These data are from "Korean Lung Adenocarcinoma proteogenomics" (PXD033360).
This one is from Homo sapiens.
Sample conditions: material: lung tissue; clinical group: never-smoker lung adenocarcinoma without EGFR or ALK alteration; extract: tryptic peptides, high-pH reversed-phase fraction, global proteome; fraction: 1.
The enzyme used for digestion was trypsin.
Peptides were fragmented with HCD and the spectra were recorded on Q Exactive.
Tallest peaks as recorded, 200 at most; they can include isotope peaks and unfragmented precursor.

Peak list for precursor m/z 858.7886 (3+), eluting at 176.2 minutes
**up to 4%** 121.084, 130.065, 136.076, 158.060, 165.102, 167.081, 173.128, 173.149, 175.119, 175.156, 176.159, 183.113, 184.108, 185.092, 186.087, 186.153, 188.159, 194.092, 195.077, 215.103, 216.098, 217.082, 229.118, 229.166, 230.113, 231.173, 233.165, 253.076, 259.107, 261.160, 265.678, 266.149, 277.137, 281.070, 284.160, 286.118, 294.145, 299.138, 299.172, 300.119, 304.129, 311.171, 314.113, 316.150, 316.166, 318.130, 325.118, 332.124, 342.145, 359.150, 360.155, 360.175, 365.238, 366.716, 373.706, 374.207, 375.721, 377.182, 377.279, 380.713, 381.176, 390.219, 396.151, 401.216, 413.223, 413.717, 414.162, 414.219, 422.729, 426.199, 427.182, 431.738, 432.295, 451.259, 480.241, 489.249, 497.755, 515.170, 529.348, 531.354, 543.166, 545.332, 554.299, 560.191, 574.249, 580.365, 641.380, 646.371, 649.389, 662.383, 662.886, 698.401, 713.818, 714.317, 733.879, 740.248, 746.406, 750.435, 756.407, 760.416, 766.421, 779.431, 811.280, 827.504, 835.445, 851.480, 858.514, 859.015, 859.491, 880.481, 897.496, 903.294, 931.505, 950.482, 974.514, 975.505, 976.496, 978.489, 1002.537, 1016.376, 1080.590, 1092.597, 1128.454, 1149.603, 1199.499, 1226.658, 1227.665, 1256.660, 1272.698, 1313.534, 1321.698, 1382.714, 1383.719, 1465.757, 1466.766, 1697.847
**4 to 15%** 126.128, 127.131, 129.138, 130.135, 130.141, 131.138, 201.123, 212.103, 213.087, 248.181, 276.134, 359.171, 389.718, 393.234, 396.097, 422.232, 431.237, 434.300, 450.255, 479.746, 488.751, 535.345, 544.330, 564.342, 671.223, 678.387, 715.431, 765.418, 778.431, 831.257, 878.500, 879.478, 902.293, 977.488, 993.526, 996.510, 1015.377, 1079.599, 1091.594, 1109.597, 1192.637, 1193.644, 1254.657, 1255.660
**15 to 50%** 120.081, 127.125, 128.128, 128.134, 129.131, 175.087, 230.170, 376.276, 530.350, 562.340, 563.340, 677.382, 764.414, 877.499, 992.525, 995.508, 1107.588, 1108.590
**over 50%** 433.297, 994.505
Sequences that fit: {"(tmt)-YGINTTDIFQTVDLW(ox)EGK(tmt)": "90%"}
PTMs: a TMT 6/10/11-plex tag on the N-terminus, oxidation on W15 and a TMT 6/10/11-plex tag on K18
Chemical formula: C112[13C]8H182N24[15N]2O36
Intensity explained: 76%
Bonds covered: 16 of 17
Peaks accounted for: 120.08 imm(F), 121.08 imm(F) isotope, 126.13 tag reporter, 127.13 tag reporter, 127.13 tag reporter, 128.13 tag reporter, 128.13 tag reporter, 129.13 tag reporter, 129.14 tag reporter, 130.14 tag reporter, 130.14 tag reporter, 131.14 tag reporter, 136.08 imm(Y), 173.13 int TV-CO, 183.11 int TV-H2O, 201.12 int TV, 212.10 int QT-H2O, 215.10 int VD, 216.10 int NT, 217.08 int TD, 229.12 int DI, 230.11 int QT, 230.17 whole tag, 231.17 whole tag isotope, 233.17 int IF-CO, 261.16 int IF, 276.13 int FQ, 277.14 int FQ isotope, 300.12 int TTD-H2O, 304.13 int W(ox)E-CO, 314.11 int W(ox)E-H2O, 316.15 int TVD, 316.17 int LW(ox), 318.13 int TTD, 332.12 int W(ox)E, 359.17 int FQT-H2O, 360.18 int FQT-H2O isotope, 365.24 a1, 373.71 y4-H2O²⁺, 374.21 y4-H2O²⁺ isotope, 376.28 y1, 377.18 int FQT, 377.28 y1 isotope, 393.23 b1, 433.30 y2, 434.30 y2 isotope, 450.26 b2, 451.26 b2 isotope, 535.35 a3, 544.33 y3-H2O, 545.33 y3-H2O isotope, 562.34 y3, 563.34 y3 isotope, 564.34 y3 2nd isotope, 649.39 a4, 677.38 b4, 678.39 b4 isotope, 746.41 y4-H2O, 750.44 a5, 760.42 b5-H2O, 764.41 y4, 765.42 y4 isotope, 766.42 y4 2nd isotope, 778.43 b5, 779.43 b5 isotope, 851.48 a6, 877.50 y5, 878.50 y5 isotope, 879.48 b6, 880.48 b6 isotope, 974.51 y6-H2O, 975.51 y6-NH3, 976.50 b7-H2O, 992.53 y6, 993.53 y6 isotope, 994.51 b7, 995.51 b7 isotope, 996.51 b7 2nd isotope, 1079.60 a8, 1091.59 y7, 1092.60 y7 isotope, 1107.59 b8, 1108.59 b8 isotope, 1109.60 b8 2nd isotope, 1192.64 y8, 1193.64 y8 isotope, 1226.66 a9, 1227.67 a9 isotope, 1254.66 b9, 1255.66 b9 isotope, 1256.66 b9 2nd isotope, 1382.71 b10, 1383.72 b10 isotope, 1465.76 b11-H2O, 1697.85 b13